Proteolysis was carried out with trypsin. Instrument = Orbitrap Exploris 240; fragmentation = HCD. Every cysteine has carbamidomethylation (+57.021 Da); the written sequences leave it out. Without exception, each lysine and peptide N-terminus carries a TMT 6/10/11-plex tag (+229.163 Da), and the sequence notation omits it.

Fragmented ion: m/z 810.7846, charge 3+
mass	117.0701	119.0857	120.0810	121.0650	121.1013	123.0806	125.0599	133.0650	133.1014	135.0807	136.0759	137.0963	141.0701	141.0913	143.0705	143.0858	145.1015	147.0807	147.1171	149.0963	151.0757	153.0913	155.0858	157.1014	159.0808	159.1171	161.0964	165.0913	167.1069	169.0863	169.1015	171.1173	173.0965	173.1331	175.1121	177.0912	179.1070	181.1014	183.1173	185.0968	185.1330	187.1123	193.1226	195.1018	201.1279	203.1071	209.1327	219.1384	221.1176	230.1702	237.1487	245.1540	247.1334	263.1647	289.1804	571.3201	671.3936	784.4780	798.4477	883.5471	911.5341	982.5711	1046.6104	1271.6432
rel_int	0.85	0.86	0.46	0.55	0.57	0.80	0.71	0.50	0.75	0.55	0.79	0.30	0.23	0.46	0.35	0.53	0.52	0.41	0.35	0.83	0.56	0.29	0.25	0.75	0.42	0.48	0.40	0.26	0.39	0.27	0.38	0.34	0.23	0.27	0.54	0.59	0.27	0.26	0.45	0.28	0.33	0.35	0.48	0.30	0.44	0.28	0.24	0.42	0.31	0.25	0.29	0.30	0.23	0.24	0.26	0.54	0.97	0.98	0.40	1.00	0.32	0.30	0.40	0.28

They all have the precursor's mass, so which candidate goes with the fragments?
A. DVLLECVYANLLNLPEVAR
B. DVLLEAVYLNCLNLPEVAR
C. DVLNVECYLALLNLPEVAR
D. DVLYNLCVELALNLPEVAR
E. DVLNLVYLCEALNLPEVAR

Final answer: E, DVLNLVYLCEALNLPEVAR. A count of matched b and y ions gives 3 for A, 3 for B, 4 for C, 4 for D and 9 for E.

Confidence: 99%
Fragment assignments:
136.0759	imm. Y
230.1702	cleaved tag
571.3201	y5
671.3936	b4
784.4780	b5
798.4477	y7
883.5471	b6
911.5341	y8
982.5711	y9
1046.6104	b7
1271.6432	y11